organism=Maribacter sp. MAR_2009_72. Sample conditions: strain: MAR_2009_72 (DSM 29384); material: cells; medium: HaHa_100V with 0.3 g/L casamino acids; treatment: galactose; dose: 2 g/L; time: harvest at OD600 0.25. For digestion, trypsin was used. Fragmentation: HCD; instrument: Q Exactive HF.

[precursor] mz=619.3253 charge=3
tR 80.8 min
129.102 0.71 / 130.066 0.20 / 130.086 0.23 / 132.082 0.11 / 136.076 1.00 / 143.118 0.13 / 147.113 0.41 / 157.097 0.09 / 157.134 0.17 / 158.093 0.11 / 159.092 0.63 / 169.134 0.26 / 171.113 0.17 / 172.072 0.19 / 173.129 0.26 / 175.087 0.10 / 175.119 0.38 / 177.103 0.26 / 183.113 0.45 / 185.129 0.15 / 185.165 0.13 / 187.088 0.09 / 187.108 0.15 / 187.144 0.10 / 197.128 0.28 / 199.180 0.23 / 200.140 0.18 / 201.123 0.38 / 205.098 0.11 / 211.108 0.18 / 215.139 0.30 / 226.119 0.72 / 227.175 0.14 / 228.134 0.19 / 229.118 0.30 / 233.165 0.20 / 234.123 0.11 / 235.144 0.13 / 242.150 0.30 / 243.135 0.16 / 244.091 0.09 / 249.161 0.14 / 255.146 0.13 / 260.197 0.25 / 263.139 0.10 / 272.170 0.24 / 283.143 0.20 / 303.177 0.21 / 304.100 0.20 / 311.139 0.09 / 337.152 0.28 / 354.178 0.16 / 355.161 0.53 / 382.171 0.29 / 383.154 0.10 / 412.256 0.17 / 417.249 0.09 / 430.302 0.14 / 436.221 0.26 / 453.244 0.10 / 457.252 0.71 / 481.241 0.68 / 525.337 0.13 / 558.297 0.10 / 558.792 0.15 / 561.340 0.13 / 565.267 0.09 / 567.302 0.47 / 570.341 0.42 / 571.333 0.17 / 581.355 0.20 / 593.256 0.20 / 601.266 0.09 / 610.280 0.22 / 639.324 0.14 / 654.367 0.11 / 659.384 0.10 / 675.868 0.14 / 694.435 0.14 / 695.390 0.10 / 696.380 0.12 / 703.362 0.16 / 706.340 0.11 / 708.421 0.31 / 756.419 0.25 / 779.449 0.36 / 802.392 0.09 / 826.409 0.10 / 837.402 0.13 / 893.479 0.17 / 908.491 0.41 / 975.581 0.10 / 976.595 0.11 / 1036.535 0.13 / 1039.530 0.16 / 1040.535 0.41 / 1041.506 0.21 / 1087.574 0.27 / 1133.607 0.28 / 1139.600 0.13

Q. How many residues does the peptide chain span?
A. Its length is 17 residues.

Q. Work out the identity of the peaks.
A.
- y1, 147.113
- y2, 260.197
- y4, 430.302
- y5, 561.340
- y6, 708.421
- y7, 779.449
- y8, 908.491
- y9, 1036.535
- y10, 1133.607
- y10 2+, 567.302
- b2, 211.108
- b4, 382.171
- b5, 481.241
- b6, 610.280
- y1-H2O, 129.102
- y1-NH3, 130.086
- y10-H2O 2+, 558.297
- y10-NH3 2+, 558.792
- b6-NH3, 593.256
- b7-NH3, 706.340
- a2, 183.113
- a4, 354.178
- a5, 453.244
- int. PQE-H2O, 337.152
- int. PQE, 355.161

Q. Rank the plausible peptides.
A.
  (-17.03)-QVGNVEIPQEAFMAVLK, very high, 99%

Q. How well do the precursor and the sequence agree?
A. Theoretical m/z = 619.3256, thus error = -0.5 ppm.